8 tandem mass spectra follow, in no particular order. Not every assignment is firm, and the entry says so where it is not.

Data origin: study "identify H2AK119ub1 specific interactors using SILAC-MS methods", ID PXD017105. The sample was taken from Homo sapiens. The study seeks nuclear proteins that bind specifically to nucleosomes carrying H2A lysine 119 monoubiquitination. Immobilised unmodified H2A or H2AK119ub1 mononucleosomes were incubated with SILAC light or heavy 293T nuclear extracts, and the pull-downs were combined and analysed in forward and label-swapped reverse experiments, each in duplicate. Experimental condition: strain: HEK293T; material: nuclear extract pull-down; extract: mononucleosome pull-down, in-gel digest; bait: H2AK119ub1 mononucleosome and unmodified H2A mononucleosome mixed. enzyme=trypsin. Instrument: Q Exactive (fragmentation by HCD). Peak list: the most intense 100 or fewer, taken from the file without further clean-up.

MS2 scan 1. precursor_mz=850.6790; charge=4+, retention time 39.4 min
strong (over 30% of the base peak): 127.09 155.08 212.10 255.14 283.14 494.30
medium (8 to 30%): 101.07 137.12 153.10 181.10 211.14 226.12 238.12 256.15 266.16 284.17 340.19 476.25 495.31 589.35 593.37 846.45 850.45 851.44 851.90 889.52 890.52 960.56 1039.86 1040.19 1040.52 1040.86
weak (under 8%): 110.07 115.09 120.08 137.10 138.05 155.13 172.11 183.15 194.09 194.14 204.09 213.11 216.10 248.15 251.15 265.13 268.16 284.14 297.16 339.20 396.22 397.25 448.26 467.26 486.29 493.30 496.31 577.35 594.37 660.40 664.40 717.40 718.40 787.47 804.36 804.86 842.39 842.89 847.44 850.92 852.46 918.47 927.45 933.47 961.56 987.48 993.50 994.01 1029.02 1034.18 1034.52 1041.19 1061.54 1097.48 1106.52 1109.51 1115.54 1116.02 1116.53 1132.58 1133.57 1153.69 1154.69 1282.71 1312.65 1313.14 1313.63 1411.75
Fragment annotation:
mz,ion
155.13,y1 +K[Label:13C(6)15N(2)]
284.17,y2 +E
397.25,y3 +L
494.30,y4 +P
593.37,y5 +V
664.40,y6 +A
889.52,y8 +PQ
960.56,y9 +A
1153.69,y11 +GK[Label:13C(6)15N(2)]
577.35,y11++
1282.71,y12 +E
1411.75,y13 +E
993.50,y19++
1029.02,y20++ +A
1039.86,y30+++
155.08,b2 +GP
212.10,b3 +G
283.14,b4 +A
137.12,y1-H2O
266.16,y2-H2O
1312.65,y25-H2O++
1313.14,y25-NH3++
194.09,b3-H2O
265.13,b4-H2O
127.09,a2
255.14,a4
183.15,internal-PL-CO
194.14,internal-GK[Label:13C(6)15N(2)]
211.14,internal-PL
216.10,internal-SQ
226.12,internal-PQ
251.15,internal-HL
268.16,internal-PGL
297.16,internal-APQ
339.20,internal-APGL
340.19,internal-PLE
396.22,internal-PQAV
589.35,internal-PGLAHL
101.07,immonium Q
110.07,immonium H
213.11,b3 iso1
256.15,a4 iso1
284.14,b4 iso1
495.31,y4 iso1
496.31,y4 iso2
594.37,y5 iso1
890.52,y8 iso1
961.56,y9 iso1
994.01,y19++ iso1
1040.19,y30+++ iso1
1040.52,y30+++ iso2
1040.86,y30+++ iso3
1154.69,y11 iso1
1313.63,y25-NH3++ iso1
Suggested sequence: GPGAPGLAHLQESQAGSDTDVEEGK[Label:13C(6)15N(2)]APQAVPLEK[Label:13C(6)15N(2)]
Estimated confidence: near certain
Next best: n/a
Molecular formula: C132[13C]12H231N37[15N]4O53
Precursor error: -1.6 ppm
Species: Homo sapiens
Order not fixed by the main ion series: G1-P2, P5-Q14, G16-V21, G24-K25, P27-Q28

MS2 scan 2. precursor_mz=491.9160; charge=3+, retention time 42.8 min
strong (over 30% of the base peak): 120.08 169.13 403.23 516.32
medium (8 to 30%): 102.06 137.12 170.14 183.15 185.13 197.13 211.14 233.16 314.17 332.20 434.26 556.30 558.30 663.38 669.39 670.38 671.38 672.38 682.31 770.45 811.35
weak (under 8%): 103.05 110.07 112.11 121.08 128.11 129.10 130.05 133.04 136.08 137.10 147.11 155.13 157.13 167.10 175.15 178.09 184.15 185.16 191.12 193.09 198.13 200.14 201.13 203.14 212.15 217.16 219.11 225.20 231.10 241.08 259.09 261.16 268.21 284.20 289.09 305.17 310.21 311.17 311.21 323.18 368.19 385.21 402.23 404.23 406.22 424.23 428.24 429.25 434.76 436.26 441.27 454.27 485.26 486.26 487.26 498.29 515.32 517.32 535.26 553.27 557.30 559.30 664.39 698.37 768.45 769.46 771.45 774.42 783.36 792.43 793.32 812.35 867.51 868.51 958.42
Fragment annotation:
mz,ion
185.13,y1 +R[Label:13C(6)15N(4)]
332.20,y2 +F
403.23,y3 +A
516.32,y4 +L
663.38,y5 +F
792.43,y6 +E
323.18,b3 +K[Label:13C(6)15N(2)]AD
424.23,b4 +T
553.27,b5 +E
682.31,b6 +E
811.35,b7 +E
958.42,b8 +F
774.42,y6-H2O
305.17,b3-H2O
406.22,b4-H2O
535.26,b5-H2O
783.36,a7
191.12,internal-AF-CO
219.11,internal-AF
231.10,internal-TE
233.16,internal-FL-CO
241.08,internal-EE-H2O
259.09,internal-EE
261.16,internal-FL
102.06,immonium E
120.08,immonium F
121.08,immonium F iso1
404.23,y3 iso1
517.32,y4 iso1
664.39,y5 iso1
812.35,b7 iso1
Suggested sequence: K[Label:13C(6)15N(2)]ADTEEEFLAFR[Label:13C(6)15N(4)]
Estimated confidence: near certain
Next best: n/a
Molecular formula: C53[13C]12H98N10[15N]6O22
Precursor error: -0.3 ppm
Species: Homo sapiens
Order not fixed by the main ion series: K1-D3

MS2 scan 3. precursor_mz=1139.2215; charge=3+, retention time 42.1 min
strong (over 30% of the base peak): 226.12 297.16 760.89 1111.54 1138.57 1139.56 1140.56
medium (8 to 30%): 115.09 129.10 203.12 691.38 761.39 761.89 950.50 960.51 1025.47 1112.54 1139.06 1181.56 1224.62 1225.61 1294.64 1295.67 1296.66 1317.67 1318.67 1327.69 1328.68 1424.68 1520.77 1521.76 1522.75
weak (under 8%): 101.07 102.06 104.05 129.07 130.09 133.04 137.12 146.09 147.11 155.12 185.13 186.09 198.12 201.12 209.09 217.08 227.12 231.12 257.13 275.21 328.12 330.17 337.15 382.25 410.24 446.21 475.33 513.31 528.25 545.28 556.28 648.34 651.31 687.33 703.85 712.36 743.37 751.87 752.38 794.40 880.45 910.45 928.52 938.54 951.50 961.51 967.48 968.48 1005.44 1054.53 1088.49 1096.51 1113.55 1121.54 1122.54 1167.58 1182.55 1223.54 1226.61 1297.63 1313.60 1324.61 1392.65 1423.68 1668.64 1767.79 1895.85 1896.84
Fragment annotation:
mz,ion
147.11,y1 +K
275.21,y2 +K
475.33,y4 +SL
880.45,y8
967.48,y9 +S
1054.53,y10 +S
1111.54,y11 +G
556.28,y11++
1224.62,y12 +L
1295.67,y13 +A
648.34,y13++
1520.77,y15 +PQ
760.89,y15++
1167.58,y23++
231.12,b2 +VM
545.28,b5 +SNL
910.45,b8 +VEH
1025.47,b9 +N[Deamidated]
1181.56,b11 +GV
1294.64,b12 +L
1423.68,b13 +E
712.36,b13++
1767.79,b17
1895.85,b18 +Q
1096.51,b21++ +PQA
129.10,y1-H2O
130.09,y1-NH3
703.85,y14-NH3++
751.87,y15-H2O++
752.38,y15-NH3++
1313.60,y26-NH3++
528.25,b5-NH3
203.12,a2
129.07,internal-AG
185.13,internal-AL
186.09,internal-GQ
198.12,internal-QP-CO
201.12,internal-SL
217.08,internal-ES
226.12,internal-QP
257.13,internal-AGQ
297.16,internal-PQA
330.17,internal-LES
410.24,internal-PQAL
446.21,internal-MSNL
101.07,immonium Q
102.06,immonium E
104.05,immonium M
133.04,immonium C(cam)
227.12,internal-QP iso1
761.39,y15++ iso1
761.89,y15++ iso2
968.48,y9 iso1
1112.54,y11 iso1
1113.55,y11 iso2
1225.61,y12 iso1
1226.61,y12 iso2
1424.68,b13 iso1
1521.76,y15 iso1
1522.75,y15 iso2
1896.84,b18 iso1
Suggested sequence: VMSNLVEHN[Deamidated]GVLESEAGQPQALGSSGTC[Carbamidomethyl]SSLKK
Estimated confidence: near certain
Next best: n/a
Molecular formula: C141H235N41O53S2
Precursor error: +0.9 ppm
Species: Homo sapiens
Order not fixed by the main ion series: V1-M2, S3-L5, V6-H8, S14-G17, P19-Q20, G26-S29, S30-L31

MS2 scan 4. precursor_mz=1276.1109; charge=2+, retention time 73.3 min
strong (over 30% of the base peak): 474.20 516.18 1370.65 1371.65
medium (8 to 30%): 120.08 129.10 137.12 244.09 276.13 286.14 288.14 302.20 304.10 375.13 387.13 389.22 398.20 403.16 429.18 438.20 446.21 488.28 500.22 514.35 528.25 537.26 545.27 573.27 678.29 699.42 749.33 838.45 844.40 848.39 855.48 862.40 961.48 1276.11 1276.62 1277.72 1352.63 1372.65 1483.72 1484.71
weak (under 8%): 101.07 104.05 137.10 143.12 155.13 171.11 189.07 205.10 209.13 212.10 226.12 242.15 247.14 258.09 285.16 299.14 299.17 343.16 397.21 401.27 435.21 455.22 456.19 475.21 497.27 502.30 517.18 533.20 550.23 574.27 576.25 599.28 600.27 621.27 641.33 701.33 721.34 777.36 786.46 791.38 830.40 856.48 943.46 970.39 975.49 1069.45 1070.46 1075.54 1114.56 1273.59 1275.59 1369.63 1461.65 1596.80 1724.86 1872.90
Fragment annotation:
mz,ion
155.13,y1 +K[Label:13C(6)15N(2)]
302.20,y2 +F
401.27,y3 +V
514.35,y4 +L
699.42,y6 +GQ
786.46,y7 +S
1075.54,y9 +EC[Carbamidomethyl]
171.11,b2 +VA
286.14,b3 +D
343.16,b4 +G
474.20,b5 +M
573.27,b6 +V
777.36,b8 +FG
848.39,b9 +A
961.48,b10 +L
137.12,y1-H2O
456.19,b5-H2O
943.46,b10-H2O
143.12,a2
446.21,a5
545.27,a6
1276.11,prec++
242.15,internal-GAL
244.09,internal-ADG
276.13,internal-FGA
288.14,internal-GMV
299.17,internal-GQL
304.10,internal-DGM
375.13,internal-ADGM
389.22,internal-FGAL
403.16,internal-DGMV
435.21,internal-GMVF
488.28,internal-QLVF
101.07,immonium Q
104.05,immonium M
120.08,immonium F
475.21,b5 iso1
574.27,b6 iso1
1276.62,prec++ iso1
Suggested sequence: VADGMVFGALLP[Oxidation]C[Carbamidomethyl]EEC[Carbamidomethyl]SGQLVFK[Label:13C(6)15N(2)]
Estimated confidence: very likely
Next best: n/a
Molecular formula: C105[13C]6H175N25[15N]2O35S3
Precursor error: +1.0 ppm
Species: Homo sapiens
Order not fixed by the main ion series: V1-A2, F7-G8, L11-E14, E15-C16, G18-Q19

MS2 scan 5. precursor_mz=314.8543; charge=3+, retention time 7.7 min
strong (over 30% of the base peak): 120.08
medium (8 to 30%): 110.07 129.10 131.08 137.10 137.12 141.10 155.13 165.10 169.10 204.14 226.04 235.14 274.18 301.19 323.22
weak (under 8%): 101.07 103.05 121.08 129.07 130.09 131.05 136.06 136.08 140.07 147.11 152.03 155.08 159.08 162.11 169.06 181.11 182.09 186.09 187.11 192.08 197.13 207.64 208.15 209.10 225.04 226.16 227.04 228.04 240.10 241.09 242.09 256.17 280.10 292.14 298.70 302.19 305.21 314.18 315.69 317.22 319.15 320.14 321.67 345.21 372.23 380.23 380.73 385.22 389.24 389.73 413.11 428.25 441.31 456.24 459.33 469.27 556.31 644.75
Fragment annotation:
mz,ion
155.13,y1 +K[Label:13C(6)15N(2)]
226.16,y2 +A
323.22,y3 +P
162.11,y3++
459.33,y4 +K[Label:13C(6)15N(2)]
298.70,y5++ +H
137.12,y1-H2O
208.15,y2-H2O
305.21,y3-H2O
389.73,y7-NH3++
345.21,internal-AHK[Label:13C(6)15N(2)]
101.07,immonium Q
110.07,immonium H
120.08,immonium F
121.08,immonium F iso1
Suggested sequence: FQAHK[Label:13C(6)15N(2)]PAK[Label:13C(6)15N(2)]
Estimated confidence: likely
Next best: n/a

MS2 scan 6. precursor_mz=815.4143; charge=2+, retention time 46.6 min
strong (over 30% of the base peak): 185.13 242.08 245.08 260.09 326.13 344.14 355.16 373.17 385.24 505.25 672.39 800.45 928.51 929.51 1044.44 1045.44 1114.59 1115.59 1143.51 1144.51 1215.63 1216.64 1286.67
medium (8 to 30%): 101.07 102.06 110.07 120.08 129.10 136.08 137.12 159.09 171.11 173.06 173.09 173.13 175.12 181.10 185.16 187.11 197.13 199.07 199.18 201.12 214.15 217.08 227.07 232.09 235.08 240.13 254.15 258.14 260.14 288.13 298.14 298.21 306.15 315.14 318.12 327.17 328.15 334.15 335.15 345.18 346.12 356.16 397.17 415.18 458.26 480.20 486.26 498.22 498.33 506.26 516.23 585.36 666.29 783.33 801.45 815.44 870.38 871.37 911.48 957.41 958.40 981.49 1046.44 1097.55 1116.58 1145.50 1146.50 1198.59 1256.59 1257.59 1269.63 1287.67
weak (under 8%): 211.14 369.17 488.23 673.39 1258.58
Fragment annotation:
mz,ion
185.13,y1 +R[Label:13C(6)15N(4)]
298.21,y2 +L
385.24,y3 +S
498.33,y4 +L
585.36,y5 +S
672.39,y6 +S
800.45,y7 +Q
928.51,y8 +Q
1114.59,y9 +W
1215.63,y10 +T
1286.67,y11 +A
245.08,b2 +ED
344.14,b3 +V
415.18,b4 +A
516.23,b5 +T
911.48,y8-NH3
1097.55,y9-NH3
1269.63,y11-NH3
227.07,b2-H2O
326.13,b3-H2O
397.17,b4-H2O
498.22,b5-H2O
102.06,a1
217.08,a2
488.23,a5
171.11,internal-VA
173.09,internal-AT
173.13,internal-SL-CO
201.12,internal-SL
260.14,internal-TW-CO
288.13,internal-TW
315.14,internal-WQ
101.07,immonium Q
159.09,immonium W
801.45,y7 iso1
929.51,y8 iso1
1115.59,y9 iso1
1216.64,y10 iso1
1287.67,y11 iso1
Suggested sequence: EDVATWQQSSLSLR[Label:13C(6)15N(4)]
Estimated confidence: very likely
Next best: n/a
Molecular formula: C63[13C]6H110N16[15N]4O25
Precursor error: +6.5 ppm
Species: Homo sapiens
Order not fixed by the main ion series: E1-D2

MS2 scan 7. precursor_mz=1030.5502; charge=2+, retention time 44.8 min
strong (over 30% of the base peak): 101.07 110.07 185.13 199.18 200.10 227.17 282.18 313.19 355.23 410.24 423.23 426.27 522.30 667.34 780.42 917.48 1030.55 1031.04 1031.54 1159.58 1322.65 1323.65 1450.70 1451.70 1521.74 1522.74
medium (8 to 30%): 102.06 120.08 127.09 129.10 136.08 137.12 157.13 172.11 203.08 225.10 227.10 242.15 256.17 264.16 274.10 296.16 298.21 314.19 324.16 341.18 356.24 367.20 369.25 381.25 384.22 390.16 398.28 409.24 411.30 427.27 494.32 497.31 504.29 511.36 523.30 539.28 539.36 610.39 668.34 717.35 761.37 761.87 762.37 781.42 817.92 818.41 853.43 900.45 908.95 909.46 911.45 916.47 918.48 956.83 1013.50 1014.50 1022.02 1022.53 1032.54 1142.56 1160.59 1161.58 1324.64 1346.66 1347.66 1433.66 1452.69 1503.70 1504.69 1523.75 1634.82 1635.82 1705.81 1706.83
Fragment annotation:
mz,ion
185.13,y1 +R[Label:13C(6)15N(4)]
282.18,y2 +P
410.24,y3 +Q
539.28,y4 +E
667.34,y5 +Q
780.42,y6 +L
917.48,y7 +H
1159.58,y9 +QN
1322.65,y10 +Y
1450.70,y11 +Q
1521.74,y12 +A
761.37,y12++
1634.82,y13 +L
817.92,y13++
853.43,y14++ +A
227.17,b2 +LL
355.23,b3 +Q
426.27,b4 +A
539.36,b5 +L
610.39,b6 +A
900.45,y7-NH3
1142.56,y9-NH3
717.35,y11-NH3++
908.95,y15-NH3++
409.24,b4-NH3
199.18,a2
398.28,a4
511.36,a5
1022.02,prec-NH3++
1030.55,prec++
172.11,internal-QA-CO
200.10,internal-QA
242.15,internal-LQ
256.17,internal-ALA
313.19,internal-LQA
384.22,internal-QALA
101.07,immonium Q
102.06,immonium E
110.07,immonium H
136.08,immonium Y
314.19,internal-LQA iso1
356.24,b3 iso1
427.27,b4 iso1
668.34,y5 iso1
761.87,y12++ iso1
762.37,y12++ iso2
781.42,y6 iso1
818.41,y13++ iso1
909.46,y15-NH3++ iso1
918.48,y7 iso1
1022.53,prec-NH3++ iso1
1031.04,prec++ iso1
1031.54,prec++ iso2
1160.59,y9 iso1
1161.58,y9 iso2
1323.65,y10 iso1
1324.64,y10 iso2
1451.70,y11 iso1
1522.74,y12 iso1
1523.75,y12 iso2
1635.82,y13 iso1
Suggested sequence: LLQALAQYQNHLQEQPR[Label:13C(6)15N(4)]
Estimated confidence: near certain
Next best: n/a
Molecular formula: C84[13C]6H144N24[15N]4O27
Precursor error: +1.0 ppm
Species: Homo sapiens
Order not fixed by the main ion series: Q9-N10

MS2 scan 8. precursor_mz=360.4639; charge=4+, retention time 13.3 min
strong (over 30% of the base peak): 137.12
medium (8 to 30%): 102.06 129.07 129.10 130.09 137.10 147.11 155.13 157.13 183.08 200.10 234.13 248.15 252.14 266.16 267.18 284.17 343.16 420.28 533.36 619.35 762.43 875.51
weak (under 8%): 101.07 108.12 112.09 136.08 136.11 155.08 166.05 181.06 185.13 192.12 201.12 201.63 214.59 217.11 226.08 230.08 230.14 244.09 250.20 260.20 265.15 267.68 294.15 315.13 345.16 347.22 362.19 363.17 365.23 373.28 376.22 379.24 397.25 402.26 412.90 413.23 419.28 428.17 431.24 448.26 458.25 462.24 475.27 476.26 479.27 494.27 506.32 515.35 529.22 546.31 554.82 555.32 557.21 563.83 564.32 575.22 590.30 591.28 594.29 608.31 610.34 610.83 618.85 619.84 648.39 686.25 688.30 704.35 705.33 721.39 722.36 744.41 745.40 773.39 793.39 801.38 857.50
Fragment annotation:
mz,ion
155.13,y1 +K[Label:13C(6)15N(2)]
284.17,y2 +E
420.28,y3 +K[Label:13C(6)15N(2)]
533.36,y4 +I
267.18,y4++
648.39,y5 +D
762.43,y6 +N
875.51,y7 +L
506.32,y8++ +K[Label:13C(6)15N(2)]
563.83,y9++ +D
376.22,y9+++
185.13,b2 +IA
564.32,b5 +QDK[Label:13C(6)15N(2)]
137.12,y1-H2O
266.16,y2-H2O
402.26,y3-H2O
515.35,y4-H2O
745.40,y6-NH3
857.50,y7-H2O
554.82,y9-H2O++
555.32,y9-NH3++
618.85,y10-H2O++
619.35,y10-NH3++
546.31,b5-H2O
157.13,a2
315.13,internal-AQD
343.16,internal-LND
365.23,internal-DK[Label:13C(6)15N(2)]L
379.24,internal-IK[Label:13C(6)15N(2)]E
479.27,internal-DK[Label:13C(6)15N(2)]LN
494.27,internal-DIK[Label:13C(6)15N(2)]E
101.07,immonium Q
102.06,immonium E
267.68,y4++ iso1
619.84,y10-NH3++ iso1
Suggested sequence: IAQDK[Label:13C(6)15N(2)]LNDIK[Label:13C(6)15N(2)]EK[Label:13C(6)15N(2)]
Estimated confidence: near certain
Next best: n/a
Molecular formula: C43[13C]18H107N11[15N]6O21
Precursor error: +0.8 ppm
Species: Homo sapiens
Order not fixed by the main ion series: I1-A2